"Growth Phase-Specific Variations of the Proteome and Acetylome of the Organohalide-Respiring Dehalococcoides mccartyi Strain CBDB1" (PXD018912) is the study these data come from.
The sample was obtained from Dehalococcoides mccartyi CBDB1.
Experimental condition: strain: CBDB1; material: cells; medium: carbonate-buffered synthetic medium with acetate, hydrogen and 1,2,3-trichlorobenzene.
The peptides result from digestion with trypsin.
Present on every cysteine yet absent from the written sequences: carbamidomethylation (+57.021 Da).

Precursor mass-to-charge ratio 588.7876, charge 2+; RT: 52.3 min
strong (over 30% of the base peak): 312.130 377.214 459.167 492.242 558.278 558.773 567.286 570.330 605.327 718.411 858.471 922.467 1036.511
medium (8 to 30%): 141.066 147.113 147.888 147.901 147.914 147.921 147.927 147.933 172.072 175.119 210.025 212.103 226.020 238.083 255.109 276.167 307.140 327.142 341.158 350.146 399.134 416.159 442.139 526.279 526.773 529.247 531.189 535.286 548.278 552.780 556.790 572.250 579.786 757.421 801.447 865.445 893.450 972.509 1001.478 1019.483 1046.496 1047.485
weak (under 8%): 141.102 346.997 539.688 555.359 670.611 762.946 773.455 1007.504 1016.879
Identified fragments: 141.066 [b1], 172.072 [int NG], 175.119 [y1], 238.083 [b2-NH3], 255.109 [b2], 276.167 [y2], 312.130 [b3], 377.214 [y3], 442.139 [b4-NH3], 459.167 [b4], 492.242 [y4], 556.790 [prec-CH4SO++], 572.250 [b5], 579.786 [prec-H2O++], 605.327 [y5], 718.411 [y6], 801.447 [y7-CH4SO], 858.471 [y8-CH4SO], 865.445 [y7], 922.467 [y8], 972.509 [y9-CH4SO], 1019.483 [y9-NH3], 1036.511 [y9]
Best hit: (carb)-PNGM(ox)LIDTTR - 0.85; anything else - 0.15
Calculated monoisotopic mass: 1175.5605 Da
Matched intensity: 55%
Bond coverage: 9 of 9
Protein: Ni/Fe hydrogenase, iron-sulfur cluster-binding subunit (cbdbA131, A0A916KLK3)
Position in protein: 2-11
Organism: Dehalococcoides mccartyi
Order taken from the database: none